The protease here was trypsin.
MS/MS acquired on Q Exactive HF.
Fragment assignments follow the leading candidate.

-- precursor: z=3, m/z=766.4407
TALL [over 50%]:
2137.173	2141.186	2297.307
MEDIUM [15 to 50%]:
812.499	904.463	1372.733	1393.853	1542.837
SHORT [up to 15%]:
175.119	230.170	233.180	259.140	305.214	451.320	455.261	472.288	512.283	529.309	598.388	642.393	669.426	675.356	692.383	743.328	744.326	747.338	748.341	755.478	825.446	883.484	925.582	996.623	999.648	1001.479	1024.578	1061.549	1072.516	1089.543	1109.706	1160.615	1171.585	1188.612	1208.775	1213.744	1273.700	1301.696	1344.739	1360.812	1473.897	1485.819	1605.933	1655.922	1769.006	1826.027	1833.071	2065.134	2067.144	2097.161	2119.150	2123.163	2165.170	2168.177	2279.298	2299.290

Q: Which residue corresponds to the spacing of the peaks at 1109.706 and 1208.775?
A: The observed gap, 99.069, agrees with the residue mass of valine (V), 99.068.

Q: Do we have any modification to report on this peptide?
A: Yes (a TMTpro tag on the N-terminus and carbamidomethylation on C1).

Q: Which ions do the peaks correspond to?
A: {"175.12": "y1+", "472.29": "y4+", "529.31": "y5+", "642.39": "y6+", "755.48": "y7+", "812.50": "y8+", "925.58": "y9+", "996.62": "y10+", "1109.71": "y11+", "1208.78": "y12+", "1393.85": "y15+", "1605.93": "y17+", "1833.07": "y19+", "692.38": "b3+", "904.46": "b5+", "1089.54": "b8+", "1188.61": "b9+", "1301.70": "b10+", "1372.73": "b11+", "1485.82": "b12+", "1542.84": "b13+", "1655.92": "b14+", "1769.01": "b15+", "1826.03": "b16+", "259.14": "y2-NH3+", "455.26": "y4-NH3+", "512.28": "y5-NH3+", "675.36": "b3-NH3+", "1001.48": "b7-NH3+", "1072.52": "b8-NH3+", "1171.59": "b9-NH3+", "1061.55": "a8+", "1160.62": "a9+", "1273.70": "a10+", "1344.74": "a11+", "2297.31": "prec+", "305.21": "cleaved tag"}

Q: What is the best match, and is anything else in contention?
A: [TMTpro]-C[Carbamidomethyl]ARPDGGAVLALGLLGPVTR
Estimated confidence: firm
Other possibilities: nothing close

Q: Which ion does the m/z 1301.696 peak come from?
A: The peak at m/z 1301.696 is b10+: the first 10 residues (CARPDGGAVL), charge 1+.

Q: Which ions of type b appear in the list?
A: b3, b5, b8, b9, b10, b11, b12, b13, b14, b15 and b16.